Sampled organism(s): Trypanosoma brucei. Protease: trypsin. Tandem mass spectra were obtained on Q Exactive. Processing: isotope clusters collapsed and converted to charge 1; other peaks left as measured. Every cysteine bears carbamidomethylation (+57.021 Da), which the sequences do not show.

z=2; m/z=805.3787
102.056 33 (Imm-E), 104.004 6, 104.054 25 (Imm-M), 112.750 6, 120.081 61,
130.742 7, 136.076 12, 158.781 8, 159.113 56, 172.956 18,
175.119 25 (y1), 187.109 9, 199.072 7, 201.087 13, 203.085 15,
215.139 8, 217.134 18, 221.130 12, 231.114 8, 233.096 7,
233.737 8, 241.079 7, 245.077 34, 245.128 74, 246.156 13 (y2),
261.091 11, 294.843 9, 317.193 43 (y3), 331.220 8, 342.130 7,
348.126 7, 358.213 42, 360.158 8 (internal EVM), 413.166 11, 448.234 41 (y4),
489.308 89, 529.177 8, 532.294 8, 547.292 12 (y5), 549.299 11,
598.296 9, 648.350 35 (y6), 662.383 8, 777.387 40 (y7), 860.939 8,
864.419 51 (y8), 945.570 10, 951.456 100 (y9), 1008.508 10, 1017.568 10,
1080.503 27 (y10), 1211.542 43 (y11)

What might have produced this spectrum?
VAEVMESSETVMAAR
Probability: 99%
Also possible: none in contention

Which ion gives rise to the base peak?
Peak m/z 951.456 -> y9: the last 9 residues (SSETVMAAR), charge 1+.